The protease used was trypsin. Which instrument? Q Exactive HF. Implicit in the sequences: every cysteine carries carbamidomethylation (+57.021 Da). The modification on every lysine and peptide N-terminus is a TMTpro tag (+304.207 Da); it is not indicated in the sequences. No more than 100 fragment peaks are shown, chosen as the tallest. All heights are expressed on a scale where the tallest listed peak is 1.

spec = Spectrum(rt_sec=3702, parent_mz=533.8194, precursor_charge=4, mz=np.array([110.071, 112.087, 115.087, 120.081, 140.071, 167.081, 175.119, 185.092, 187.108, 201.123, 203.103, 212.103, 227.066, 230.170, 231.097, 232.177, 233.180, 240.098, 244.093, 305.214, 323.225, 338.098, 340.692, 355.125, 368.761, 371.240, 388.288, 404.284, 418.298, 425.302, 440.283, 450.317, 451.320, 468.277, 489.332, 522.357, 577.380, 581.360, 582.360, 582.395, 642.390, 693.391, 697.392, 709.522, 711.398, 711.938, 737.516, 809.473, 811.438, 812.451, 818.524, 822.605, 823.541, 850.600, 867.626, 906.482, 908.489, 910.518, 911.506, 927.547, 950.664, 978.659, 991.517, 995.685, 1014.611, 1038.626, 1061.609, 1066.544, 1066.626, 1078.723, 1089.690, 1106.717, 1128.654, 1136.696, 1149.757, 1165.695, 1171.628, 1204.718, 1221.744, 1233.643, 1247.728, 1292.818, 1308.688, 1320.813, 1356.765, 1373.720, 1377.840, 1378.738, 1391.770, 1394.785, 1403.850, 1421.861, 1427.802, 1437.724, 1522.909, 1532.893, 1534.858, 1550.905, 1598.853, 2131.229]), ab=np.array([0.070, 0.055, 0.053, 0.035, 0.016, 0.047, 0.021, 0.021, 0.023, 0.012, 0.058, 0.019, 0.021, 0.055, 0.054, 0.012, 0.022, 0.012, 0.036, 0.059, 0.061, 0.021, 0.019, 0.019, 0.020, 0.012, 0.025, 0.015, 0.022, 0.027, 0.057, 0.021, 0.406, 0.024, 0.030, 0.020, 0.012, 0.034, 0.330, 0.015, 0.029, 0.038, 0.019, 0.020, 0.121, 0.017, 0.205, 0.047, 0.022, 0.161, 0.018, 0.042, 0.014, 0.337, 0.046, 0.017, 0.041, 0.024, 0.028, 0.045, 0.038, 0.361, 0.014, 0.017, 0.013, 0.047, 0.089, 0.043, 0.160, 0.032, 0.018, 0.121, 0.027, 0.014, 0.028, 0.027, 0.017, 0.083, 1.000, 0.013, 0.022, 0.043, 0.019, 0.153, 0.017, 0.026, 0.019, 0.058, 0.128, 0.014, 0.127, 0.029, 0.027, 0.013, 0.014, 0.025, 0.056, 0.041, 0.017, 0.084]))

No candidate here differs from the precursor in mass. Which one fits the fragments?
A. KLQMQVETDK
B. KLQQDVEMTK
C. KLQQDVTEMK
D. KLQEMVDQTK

Answer: C

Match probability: 99%
Ion assignments: 201.123 internal VT; 203.103 internal TE-CO; 231.097 internal TE; 244.093 internal QD; 305.214 whole tag; 451.320 y1; 582.360 y2; 693.391 y3-H2O; 709.522 a1; 711.398 y3; 737.516 b1; 812.451 y4; 822.605 a2; 850.600 b2; 950.664 a3; 978.659 b3; 1066.626 precursor 2+; 1078.723 a4; 1089.690 b4-NH3; 1106.717 b4; 1204.718 b5-NH3; 1221.744 b5; 1292.818 a6; 1320.813 b6; 1403.850 b7-H2O; 1421.861 b7; 1522.909 a8; 1532.893 b8-H2O; 1550.905 b8